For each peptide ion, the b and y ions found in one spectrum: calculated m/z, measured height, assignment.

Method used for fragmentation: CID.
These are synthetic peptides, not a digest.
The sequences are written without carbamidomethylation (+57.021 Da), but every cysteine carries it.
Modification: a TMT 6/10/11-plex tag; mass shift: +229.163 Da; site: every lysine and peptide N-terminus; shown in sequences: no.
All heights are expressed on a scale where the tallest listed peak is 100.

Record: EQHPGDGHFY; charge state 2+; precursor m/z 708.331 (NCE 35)
329.150 3 y2
359.213 7 b1
447.219 7 b6^2
465.199 2 y8^2
466.208 4 y3
475.730 8 b7^2
487.271 14 b2
523.230 14 y4
529.228 2 y9^2
544.260 100 b8^2
617.794 67 b9^2
624.330 93 b3
638.257 3 y5
695.278 3 y6
721.383 1 b4
778.405 5 b5
792.331 68 y7
893.431 45 b6
929.390 3 y8
950.453 13 b7
1057.449 1 y9
1087.512 3 b8

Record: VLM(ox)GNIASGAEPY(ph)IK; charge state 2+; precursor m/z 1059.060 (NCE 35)
329.239 4 b1
376.276 13 y1
442.323 5 b2
489.360 4 y2
589.358 3 b3
646.380 1 b4
732.389 2 y3
760.422 6 b5
829.442 100 y4
873.507 12 b6
894.944 2 y14^2
944.544 20 b7
1029.522 9 y6
1031.576 10 b8
1086.543 14 y7
1088.597 3 b9
1159.634 12 b10
1173.575 18 y8
1244.613 17 y9
1288.677 55 b11
1357.697 5 y10
1471.740 1 y11
1528.761 7 y12
1628.759 2 b13
1675.796 2 y13
1741.843 9 b14
1788.880 3 y14

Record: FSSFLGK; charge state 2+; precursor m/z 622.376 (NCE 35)
376.276 25 y1
377.239 45 b1
433.297 71 y2
464.271 34 b2
546.381 62 y3
551.303 37 b3
693.450 44 y4
698.371 52 b4
780.482 47 y5
811.455 44 b5
867.514 100 y6
868.477 36 b6

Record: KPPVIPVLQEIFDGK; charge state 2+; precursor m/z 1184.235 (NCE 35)
376.276 7 y1
433.297 34 y2
548.324 5 y3
587.428 99 b1
595.407 1 b7^2
684.481 2 b2
687.895 1 y10^2
695.393 8 y4
715.979 4 b9^2
780.500 3 b10^2
808.477 8 y5
837.042 2 b11^2
880.602 12 b4
891.024 32 y14^2
937.519 5 y6
968.090 5 b13^2
993.686 28 b5
996.600 1 b14^2
1065.578 6 y7
1189.807 1 b7
1277.730 1 y9
1302.891 3 b8
1374.783 46 y10
1430.950 2 b9
1487.867 12 y11
1559.993 4 b10
1586.936 2 y12
1673.077 4 b11
1683.988 5 y13
1781.041 100 y14
1820.145 2 b12
1935.172 23 b13
1992.193 2 b14

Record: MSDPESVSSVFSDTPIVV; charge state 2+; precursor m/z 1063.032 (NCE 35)
427.292 17 y4
448.243 3 b2
528.339 7 y5
563.270 14 b3
643.366 5 y6
730.398 10 y7
789.365 12 b5
876.397 7 b6
877.467 61 y8
975.465 63 b7
976.535 24 y9
1149.530 7 b9
1150.599 31 y11
1248.598 100 b10
1249.667 42 y12
1336.699 3 y13
1395.666 34 b11
1482.698 8 b12
1562.795 2 y15
1597.725 12 b13
1698.773 44 b14